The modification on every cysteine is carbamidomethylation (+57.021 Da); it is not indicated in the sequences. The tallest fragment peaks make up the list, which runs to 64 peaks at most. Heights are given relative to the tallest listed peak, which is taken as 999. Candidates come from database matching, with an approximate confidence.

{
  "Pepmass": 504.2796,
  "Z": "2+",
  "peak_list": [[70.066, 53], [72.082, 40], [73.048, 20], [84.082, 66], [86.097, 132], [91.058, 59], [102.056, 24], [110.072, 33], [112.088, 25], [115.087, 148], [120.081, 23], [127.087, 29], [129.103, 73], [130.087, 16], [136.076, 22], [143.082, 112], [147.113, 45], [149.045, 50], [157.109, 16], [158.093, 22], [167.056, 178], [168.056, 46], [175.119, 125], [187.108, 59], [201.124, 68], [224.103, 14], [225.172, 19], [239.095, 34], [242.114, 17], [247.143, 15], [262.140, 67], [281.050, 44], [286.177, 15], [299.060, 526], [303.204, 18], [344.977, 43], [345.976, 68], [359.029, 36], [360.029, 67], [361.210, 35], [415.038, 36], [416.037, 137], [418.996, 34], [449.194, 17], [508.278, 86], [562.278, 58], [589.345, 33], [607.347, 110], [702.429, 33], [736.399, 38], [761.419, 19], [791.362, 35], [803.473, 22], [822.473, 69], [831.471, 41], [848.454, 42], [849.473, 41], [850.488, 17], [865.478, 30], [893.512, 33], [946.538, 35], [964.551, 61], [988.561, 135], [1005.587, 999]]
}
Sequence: AASK(+43.01)VFVDK
Conf.: 0.90
Modifications: carbamylation on K4 | Residues whose order the peaks leave open: S3-K4
Fragment assignments: 115.087 -> a2, 143.082 -> b2, 607.347 -> y5, 508.278 -> y4, 129.103 -> y1-H2O, 262.140 -> y2, 84.082 -> immonium K-NH3, 147.113 -> y1, 848.454 -> y7-NH3, 72.082 -> immonium V, 361.210 -> y3, 865.478 -> y7, 120.081 -> immonium F, 761.419 -> y6-NH3, 130.087 -> y1-NH3

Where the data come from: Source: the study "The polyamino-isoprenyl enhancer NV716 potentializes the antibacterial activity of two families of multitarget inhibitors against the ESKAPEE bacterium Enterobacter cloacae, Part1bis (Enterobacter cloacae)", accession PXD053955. The origin of the sample is Enterobacter cloacae. Conditions of this sample: strain: ATCC 23355; material: cell lysate; extract: streptavidin enrichment of click-labelled proteins. Proteins were proteolysed with trypsin. Measurements were performed with Q Exactive Plus as the instrument. These are deconvoluted peaks, so an ion of higher charge, the precursor included, can appear at its 1+ m/z.